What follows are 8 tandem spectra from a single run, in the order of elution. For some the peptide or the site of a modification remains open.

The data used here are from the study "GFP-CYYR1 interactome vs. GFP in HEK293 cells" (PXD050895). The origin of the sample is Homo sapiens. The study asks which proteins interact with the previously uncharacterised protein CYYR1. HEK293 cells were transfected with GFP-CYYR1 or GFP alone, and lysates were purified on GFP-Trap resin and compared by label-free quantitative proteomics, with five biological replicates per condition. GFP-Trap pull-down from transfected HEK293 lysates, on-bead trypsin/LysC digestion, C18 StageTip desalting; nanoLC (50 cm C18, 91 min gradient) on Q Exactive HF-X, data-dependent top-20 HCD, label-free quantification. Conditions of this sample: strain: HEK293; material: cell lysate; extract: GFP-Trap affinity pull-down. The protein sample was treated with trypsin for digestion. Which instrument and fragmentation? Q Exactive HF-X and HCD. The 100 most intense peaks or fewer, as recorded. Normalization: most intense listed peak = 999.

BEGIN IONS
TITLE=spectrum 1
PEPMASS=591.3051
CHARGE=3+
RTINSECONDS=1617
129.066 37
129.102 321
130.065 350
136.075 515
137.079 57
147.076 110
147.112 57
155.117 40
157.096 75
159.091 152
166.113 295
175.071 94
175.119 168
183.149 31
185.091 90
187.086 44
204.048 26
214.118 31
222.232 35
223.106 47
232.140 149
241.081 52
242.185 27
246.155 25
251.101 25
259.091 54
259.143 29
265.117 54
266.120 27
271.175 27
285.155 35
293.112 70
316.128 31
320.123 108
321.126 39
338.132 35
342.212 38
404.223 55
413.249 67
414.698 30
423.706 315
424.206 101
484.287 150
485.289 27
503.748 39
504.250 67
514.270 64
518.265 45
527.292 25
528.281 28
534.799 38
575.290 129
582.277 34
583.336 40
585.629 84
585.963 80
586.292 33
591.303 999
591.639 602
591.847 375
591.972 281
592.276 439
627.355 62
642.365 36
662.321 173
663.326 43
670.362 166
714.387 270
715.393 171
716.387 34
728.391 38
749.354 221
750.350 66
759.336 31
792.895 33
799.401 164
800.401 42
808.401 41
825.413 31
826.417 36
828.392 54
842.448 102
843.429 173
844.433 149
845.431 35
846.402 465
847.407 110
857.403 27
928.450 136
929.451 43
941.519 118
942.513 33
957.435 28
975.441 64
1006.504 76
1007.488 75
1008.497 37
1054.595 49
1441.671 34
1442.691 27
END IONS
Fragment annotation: 175.119 y1, 166.113 y2++, 259.143 y4++, 808.401 y13++, 514.270 b4, 627.355 b5, 1441.671 b12, 799.401 b13++, 749.354 y12-NH3++, 585.629 prec-NH3+++, 591.303 prec+++, 585.963 prec-NH3+++ 13C, 586.292 prec-NH3+++ 13C2, 591.639 prec+++ 13C, 591.972 prec+++ 13C2
Matches:
  RTQQIQEELEADRR: 98%
Molecular formula: C71H122N26O27
Cleavages seen: 6 of 13
Measured neutral mass: 1770.893 Da
Looks chimeric with: KAAAAAWEEPSSGNGTAR [z=3] - 246.155 y2, 271.175 b3, 342.212 b4, 404.223 y4, 413.249 b5, 484.287 b6, 518.265 y5, 575.290 y6, 662.321 y7, 670.362 b7, 846.402 y9, 928.450 b9, 975.441 y10

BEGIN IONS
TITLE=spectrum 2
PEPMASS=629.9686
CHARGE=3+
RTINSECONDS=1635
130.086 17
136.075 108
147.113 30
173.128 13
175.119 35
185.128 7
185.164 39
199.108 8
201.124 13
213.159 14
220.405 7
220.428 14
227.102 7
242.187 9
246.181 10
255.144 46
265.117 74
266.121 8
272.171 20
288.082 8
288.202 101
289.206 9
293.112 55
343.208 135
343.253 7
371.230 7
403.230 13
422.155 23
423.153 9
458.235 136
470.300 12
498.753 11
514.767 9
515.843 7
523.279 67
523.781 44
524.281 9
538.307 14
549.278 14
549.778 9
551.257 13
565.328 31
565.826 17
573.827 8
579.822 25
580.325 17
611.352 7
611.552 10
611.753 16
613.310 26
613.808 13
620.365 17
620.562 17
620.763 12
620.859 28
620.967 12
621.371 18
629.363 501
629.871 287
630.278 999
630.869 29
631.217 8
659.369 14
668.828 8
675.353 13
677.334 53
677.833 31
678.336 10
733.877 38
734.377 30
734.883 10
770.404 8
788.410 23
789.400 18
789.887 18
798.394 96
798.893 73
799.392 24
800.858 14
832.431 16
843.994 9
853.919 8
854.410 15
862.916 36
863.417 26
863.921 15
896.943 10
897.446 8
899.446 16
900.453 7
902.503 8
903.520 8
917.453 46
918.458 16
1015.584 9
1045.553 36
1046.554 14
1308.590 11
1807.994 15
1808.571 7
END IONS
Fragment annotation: 175.119 y1, 288.202 y2, 403.230 y3, 498.753 y9++, 549.278 y10++, 613.310 y11++, 677.334 y12++, 733.877 y13++, 798.394 y14++, 862.916 y15++, 293.112 b2, 422.155 b3, 800.858 b14++, 668.828 y12-NH3++, 789.400 y14-H2O++, 789.887 y14-NH3++, 853.919 y15-H2O++, 854.410 y15-NH3++, 265.117 a2, 288.082 int. GDD, 136.075 immonium Y, 266.121 a2 13C, 289.206 y2 13C, 549.778 y10++ 13C, 613.808 y11++ 13C, 677.833 y12++ 13C, 678.336 y12++ 13C2, 734.377 y13++ 13C, 734.883 y13++ 13C2, 798.893 y14++ 13C, 799.392 y14++ 13C2, 863.417 y15++ 13C, 863.921 y15++ 13C2
Matches:
  YEELQQTAGRHGDDLR: 99%
Molecular formula: C78H122N26O29
Cleavages seen: 10 of 15
Measured neutral mass: 1886.884 Da
Looks chimeric with: VLKEEGNELVK [z=2] - 147.113 y1, 213.159 b2, 246.181 y2, 470.300 b4, 659.369 y6, 770.404 b7, 788.410 y7, 899.446 b8, 917.453 y8, 1045.553 y9

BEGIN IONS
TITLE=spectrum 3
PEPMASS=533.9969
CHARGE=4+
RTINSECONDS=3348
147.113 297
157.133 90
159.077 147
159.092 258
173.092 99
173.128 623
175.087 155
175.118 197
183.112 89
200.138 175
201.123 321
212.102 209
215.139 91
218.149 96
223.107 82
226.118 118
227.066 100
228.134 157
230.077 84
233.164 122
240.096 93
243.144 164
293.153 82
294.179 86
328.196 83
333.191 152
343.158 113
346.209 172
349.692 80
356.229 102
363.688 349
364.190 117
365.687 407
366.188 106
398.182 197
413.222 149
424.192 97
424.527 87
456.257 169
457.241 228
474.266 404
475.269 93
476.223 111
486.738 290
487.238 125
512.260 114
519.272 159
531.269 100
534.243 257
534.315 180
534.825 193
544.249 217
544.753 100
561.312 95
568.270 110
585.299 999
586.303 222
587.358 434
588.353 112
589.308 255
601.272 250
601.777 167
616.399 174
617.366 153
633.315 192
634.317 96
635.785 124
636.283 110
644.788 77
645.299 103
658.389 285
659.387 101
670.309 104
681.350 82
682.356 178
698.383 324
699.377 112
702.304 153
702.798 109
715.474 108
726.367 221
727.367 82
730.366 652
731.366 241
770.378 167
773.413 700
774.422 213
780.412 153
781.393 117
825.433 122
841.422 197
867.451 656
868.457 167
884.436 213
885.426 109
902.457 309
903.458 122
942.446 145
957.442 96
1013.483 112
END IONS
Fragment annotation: 147.113 y1, 333.191 y2, 519.272 y3, 633.315 y4, 730.366 y5, 365.687 y5++, 476.223 b4, 589.308 b5, 726.367 b6, 363.688 b6++, 825.433 b7, 413.222 b7++, 486.738 b8++, 544.249 b9++, 601.272 b10++, 644.788 b11++, 702.304 b12++, 635.785 b11-H2O++, 561.312 a5, 398.182 int. PNW, 159.092 immonium W, 364.190 b6++ 13C, 366.188 y5++ 13C, 487.238 b8++ 13C, 544.753 b9++ 13C, 601.777 b10++ 13C, 634.317 y4 13C, 636.283 b11-H2O++ 13C, 727.367 b6 13C, 731.366 y5 13C
Matches:
  RGDFIHVM[+15.9949]DNSDPNWWK: 99%
Molecular formula: C95H133N27O28S
Cleavages seen: 13 of 16
Measured neutral mass: 2131.958 Da
Looks chimeric with: NKLNDLEDALQQAK [z=3] - 218.149 y2, 243.144 b2, 346.209 y3, 356.229 b3, 474.266 y4, 585.299 b5, 658.389 y6, 698.383 b6, 773.413 y7, 902.457 y8, 942.446 b8, 1013.483 b9

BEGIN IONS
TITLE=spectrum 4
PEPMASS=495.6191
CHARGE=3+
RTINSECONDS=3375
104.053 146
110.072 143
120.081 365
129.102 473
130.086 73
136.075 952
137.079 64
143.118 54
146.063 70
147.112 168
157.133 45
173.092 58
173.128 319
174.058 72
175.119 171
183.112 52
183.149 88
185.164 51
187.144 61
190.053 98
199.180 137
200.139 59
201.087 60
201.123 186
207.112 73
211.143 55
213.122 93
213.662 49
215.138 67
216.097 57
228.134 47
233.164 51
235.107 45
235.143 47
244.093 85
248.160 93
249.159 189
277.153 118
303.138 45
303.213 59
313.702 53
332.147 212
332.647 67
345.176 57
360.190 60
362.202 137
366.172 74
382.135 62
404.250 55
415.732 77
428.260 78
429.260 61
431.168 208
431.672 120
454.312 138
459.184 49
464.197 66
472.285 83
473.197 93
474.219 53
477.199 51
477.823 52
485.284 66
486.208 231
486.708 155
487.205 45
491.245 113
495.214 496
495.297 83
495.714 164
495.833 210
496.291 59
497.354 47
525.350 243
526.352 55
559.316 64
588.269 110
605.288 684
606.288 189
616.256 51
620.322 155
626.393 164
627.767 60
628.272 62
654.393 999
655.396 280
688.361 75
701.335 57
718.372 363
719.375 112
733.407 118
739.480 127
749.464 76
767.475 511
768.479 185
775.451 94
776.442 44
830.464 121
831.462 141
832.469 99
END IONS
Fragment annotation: 175.119 y1, 605.288 y5, 718.372 y6, 831.462 y7, 201.087 b2, 654.393 b6, 767.475 b7, 749.464 b7-H2O, 173.092 a2, 626.393 a6, 739.480 a7, 454.312 int. LALR, 606.288 y5 13C, 655.396 b6 13C, 719.375 y6 13C, 768.479 b7 13C, 832.469 y7 13C
Matches:
  EALALRLLDVESR: 20%
  EALALRLDLVESR: 10%
Measured neutral mass: 1483.835 Da
Looks chimeric with: M[+15.9949]KPLMGVIYVPLTDKEK [z=4] - 147.112 y1, 404.250 y3, 620.322 y5, 733.407 y6, 830.464 y7

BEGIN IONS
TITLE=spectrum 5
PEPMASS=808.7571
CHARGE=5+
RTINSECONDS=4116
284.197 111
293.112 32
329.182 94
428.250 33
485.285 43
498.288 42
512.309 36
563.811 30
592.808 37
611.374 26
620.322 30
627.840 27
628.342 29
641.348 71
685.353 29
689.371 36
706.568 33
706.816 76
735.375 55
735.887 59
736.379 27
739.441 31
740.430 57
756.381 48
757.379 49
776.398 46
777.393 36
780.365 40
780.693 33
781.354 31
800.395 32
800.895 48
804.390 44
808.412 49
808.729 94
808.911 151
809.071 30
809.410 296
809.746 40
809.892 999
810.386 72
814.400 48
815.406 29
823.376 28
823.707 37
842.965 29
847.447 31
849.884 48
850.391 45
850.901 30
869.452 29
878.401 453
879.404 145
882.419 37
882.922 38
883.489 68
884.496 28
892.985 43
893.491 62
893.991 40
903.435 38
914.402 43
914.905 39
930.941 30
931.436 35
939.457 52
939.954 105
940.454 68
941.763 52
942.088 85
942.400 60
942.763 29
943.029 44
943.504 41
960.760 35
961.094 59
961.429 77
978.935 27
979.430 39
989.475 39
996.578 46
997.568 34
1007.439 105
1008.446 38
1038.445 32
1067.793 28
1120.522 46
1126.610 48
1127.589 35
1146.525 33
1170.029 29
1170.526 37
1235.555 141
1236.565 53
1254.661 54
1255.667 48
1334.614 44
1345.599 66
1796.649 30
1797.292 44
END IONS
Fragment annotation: 685.353 y11++, 1170.029 y20++, 780.365 y20+++, 823.376 y21+++, 941.763 y24+++, 960.760 y25+++, 329.182 b4, 428.250 b5, 756.381 y6-NH3, 869.452 y7-NH3, 780.693 y20+++ 13C, 823.707 y21+++ 13C, 961.094 y25+++ 13C, 961.429 y25+++ 13C2, 1170.526 y20++ 13C
Matches:
  SAVAVYSYSCEGPEEESEDDSHLEGRDPDIWHVGFK: 90%
Molecular formula: C175H251N45O64S
Cleavages seen: 7 of 35
Measured neutral mass: 4038.749 Da
Looks chimeric with: AVLVDLEPGTM[+15.9949]DSVR [z=2] - 284.197 b3, 498.288 b5, 611.374 b6, 781.354 y7, 878.401 y8, 1007.439 y9, 1120.522 y10, 1235.555 y11

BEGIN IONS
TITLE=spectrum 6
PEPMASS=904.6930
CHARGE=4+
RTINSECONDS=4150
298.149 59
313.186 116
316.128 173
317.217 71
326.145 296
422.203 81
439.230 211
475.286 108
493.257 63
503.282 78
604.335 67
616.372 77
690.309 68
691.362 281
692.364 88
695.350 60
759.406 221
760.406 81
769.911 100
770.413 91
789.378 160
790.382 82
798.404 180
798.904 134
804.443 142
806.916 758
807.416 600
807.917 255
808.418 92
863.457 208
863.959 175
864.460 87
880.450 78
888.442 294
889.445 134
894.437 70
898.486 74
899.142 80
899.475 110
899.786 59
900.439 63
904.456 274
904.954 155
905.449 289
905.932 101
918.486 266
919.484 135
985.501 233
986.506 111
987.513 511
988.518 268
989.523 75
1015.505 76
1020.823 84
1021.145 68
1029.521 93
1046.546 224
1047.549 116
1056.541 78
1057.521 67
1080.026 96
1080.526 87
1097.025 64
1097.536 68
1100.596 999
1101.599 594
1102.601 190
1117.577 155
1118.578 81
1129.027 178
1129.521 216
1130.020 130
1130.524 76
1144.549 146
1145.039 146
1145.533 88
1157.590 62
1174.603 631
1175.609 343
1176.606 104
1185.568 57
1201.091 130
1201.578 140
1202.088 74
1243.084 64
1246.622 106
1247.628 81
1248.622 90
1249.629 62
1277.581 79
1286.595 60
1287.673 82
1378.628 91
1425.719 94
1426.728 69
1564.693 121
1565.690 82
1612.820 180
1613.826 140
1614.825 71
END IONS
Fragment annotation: 759.406 y7, 888.442 y8, 985.501 y9, 493.257 y9++, 1056.541 y10, 1185.568 y11, 1129.027 y21++, 316.128 b2, 898.486 b7, 1246.622 b11, 1097.025 y21-CH4SO++, 1277.581 y25-NH3++, 900.439 prec-NH3++++, 760.406 y7 13C, 889.445 y8 13C, 986.506 y9 13C, 1097.536 y21-CH4SO++ 13C, 1129.521 y21++ 13C, 1130.020 y21++ 13C2, 1130.524 y21++ 13C3, 1247.628 b11 13C, 1248.622 b11 13C2, 1249.629 b11 13C3
Matches:
  EWIKPIMFSGGIGSM[+15.9949]EADHISKEAPEPGMEVVK: 90%
Molecular formula: C160H251N39O50S3
Cleavages seen: 9 of 32
Measured neutral mass: 3614.743 Da

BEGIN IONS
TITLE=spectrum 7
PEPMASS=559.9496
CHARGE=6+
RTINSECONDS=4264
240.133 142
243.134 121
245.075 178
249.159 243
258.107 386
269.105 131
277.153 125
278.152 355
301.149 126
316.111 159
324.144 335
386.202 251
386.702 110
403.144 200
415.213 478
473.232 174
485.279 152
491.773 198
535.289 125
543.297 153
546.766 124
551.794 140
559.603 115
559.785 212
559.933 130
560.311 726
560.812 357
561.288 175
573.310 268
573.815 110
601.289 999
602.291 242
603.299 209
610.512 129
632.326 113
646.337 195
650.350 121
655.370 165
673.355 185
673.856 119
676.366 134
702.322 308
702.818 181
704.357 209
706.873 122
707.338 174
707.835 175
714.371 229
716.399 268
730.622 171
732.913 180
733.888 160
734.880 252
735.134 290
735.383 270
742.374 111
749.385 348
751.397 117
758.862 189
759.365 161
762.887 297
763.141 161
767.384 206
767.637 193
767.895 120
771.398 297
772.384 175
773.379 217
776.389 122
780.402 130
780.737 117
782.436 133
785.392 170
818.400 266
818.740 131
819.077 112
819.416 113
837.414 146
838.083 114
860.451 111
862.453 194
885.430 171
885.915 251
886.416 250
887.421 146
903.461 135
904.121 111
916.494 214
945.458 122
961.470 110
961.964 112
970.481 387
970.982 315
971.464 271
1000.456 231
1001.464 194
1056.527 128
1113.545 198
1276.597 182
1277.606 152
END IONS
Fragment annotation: 278.152 y2, 415.213 y3, 601.289 y4, 301.149 y4++, 714.371 y5, 771.398 y6, 386.202 y6++, 1000.456 y8, 1113.545 y9, 1276.597 y10, 707.338 y11++, 885.430 y14++, 970.481 y16++, 860.451 y22+++, 903.461 y23+++, 961.470 y16-H2O++, 316.111 int. AED, 403.144 int. SAED, 386.702 y6++ 13C, 602.291 y4 13C, 707.835 y11++ 13C, 961.964 y16-H2O++ 13C, 970.982 y16++ 13C, 1001.464 y8 13C, 1277.606 y10 13C
Matches:
  MSAEDIEKVNKGIGIENIHYLNDGLWHMK: 99%
Molecular formula: C148H232N40O45S2
Cleavages seen: 13 of 28
Measured neutral mass: 3353.654 Da

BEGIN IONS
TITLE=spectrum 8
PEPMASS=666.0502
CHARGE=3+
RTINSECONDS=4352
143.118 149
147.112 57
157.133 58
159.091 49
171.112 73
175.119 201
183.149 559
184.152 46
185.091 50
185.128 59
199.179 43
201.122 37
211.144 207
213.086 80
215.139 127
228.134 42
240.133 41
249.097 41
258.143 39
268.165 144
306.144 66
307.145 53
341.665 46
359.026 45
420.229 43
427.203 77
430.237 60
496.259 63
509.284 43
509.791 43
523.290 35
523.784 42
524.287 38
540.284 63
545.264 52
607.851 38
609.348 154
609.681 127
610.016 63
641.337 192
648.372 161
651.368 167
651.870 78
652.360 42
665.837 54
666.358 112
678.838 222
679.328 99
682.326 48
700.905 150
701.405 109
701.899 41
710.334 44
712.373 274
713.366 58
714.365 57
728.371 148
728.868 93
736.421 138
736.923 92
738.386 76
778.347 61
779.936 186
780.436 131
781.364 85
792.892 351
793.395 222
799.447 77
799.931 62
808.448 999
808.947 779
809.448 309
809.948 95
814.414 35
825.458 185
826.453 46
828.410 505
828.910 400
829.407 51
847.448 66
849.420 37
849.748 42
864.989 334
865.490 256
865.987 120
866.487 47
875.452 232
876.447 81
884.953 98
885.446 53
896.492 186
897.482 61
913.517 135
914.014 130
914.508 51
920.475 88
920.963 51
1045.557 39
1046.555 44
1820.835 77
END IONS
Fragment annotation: 175.119 y1, 607.851 y11++, 651.368 y12++, 700.905 y13++, 736.421 y14++, 779.936 y15++, 808.448 y16++, 864.989 y17++, 913.517 y18++, 609.348 y18+++, 171.112 b2, 268.165 b3, 799.447 y16-H2O++, 799.931 y16-NH3++, 143.118 a2, 240.133 int. LGS-H2O, 258.143 int. LGS, 609.681 y18+++ 13C, 610.016 y18+++ 13C2, 651.870 y12++ 13C, 701.405 y13++ 13C, 736.923 y14++ 13C, 780.436 y15++ 13C, 808.947 y16++ 13C, 809.448 y16++ 13C2, 809.948 y16++ 13C3, 865.490 y17++ 13C, 865.987 y17++ 13C2, 866.487 y17++ 13C3, 914.014 y18++ 13C, 914.508 y18++ 13C2
Matches:
  GLPLGSAVSSPVLFSPVGRR: 90%
Molecular formula: C90H150N26O25
Cleavages seen: 9 of 19
Measured neutral mass: 1995.129 Da